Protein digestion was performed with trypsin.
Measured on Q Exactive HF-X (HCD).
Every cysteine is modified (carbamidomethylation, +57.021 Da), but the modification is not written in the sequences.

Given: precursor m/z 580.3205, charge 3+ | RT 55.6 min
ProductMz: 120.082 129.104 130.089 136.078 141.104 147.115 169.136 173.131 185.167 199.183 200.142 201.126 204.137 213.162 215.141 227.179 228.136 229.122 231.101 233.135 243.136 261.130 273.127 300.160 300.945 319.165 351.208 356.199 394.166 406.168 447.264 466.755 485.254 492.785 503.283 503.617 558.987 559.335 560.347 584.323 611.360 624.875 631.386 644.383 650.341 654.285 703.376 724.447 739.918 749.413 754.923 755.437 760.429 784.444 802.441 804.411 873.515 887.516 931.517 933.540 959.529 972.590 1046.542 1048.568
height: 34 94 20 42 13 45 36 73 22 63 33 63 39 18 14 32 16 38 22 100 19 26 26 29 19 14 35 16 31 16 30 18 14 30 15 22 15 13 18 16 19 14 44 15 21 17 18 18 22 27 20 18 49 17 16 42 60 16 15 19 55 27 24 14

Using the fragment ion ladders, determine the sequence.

Neutral mass 1737.940 Da (precursor m/z 580.3205, 3+).

y-ion ladder, read starting at the C-terminus, from H2O plus a proton (19.018):
y1 147.115: +128.097 = K
y2 204.137: +57.022 = G
y3 319.165: +115.028 = D
y4 447.264: +128.099 = K
y5 560.347: +113.083 = L/I
y6 631.386: +71.039 = A
y7 760.429: +129.043 = E
y8 873.515: +113.086 = L/I
y9 972.590: +99.075 = V
The last y ion falls 766.36 short of MH+, which corresponds to a stretch of undetermined residues

Start at 1.007 (a proton) and follow the b series from the N-terminus:
b2 261.130: +260.123 = maybe L/I + M(+15.99), or P + Y; order not shown
b? 654.285: +393.155 = a stretch of undetermined residues

Across the two ladders, b 654.285 to the complement of y 972.590: 113.08 = L/I

Sequence with mass gaps: (260.123 Da)(393.155 Da)LVLEALKDGK. Each L may be isoleucine.

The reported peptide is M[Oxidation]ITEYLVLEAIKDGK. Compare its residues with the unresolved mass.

M[Oxidation]I weighs 260.119, for the gap of 260.123.
TEY weighs 393.154, for the gap of 393.155.
Total: 1737.922 Da calculated, 1737.940 Da from the precursor.

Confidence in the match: almost certain, 99%
Peak labels: [(129.104, "y1-18"), (130.089, "y1-17"), (136.078, "Y immonium"), (147.115, "y1"), (204.137, "y2"), (233.135, "a2"), (261.130, "b2"), (319.165, "y3"), (394.166, "int(TEY)"), (447.264, "y4"), (558.987, "precursor-64^3"), (560.347, "y5"), (624.875, "y11^2"), (631.386, "y6"), (654.285, "b5"), (703.376, "b6-64"), (739.918, "y13^2"), (760.429, "y7"), (802.441, "b7-64"), (873.515, "y8"), (972.590, "y9")]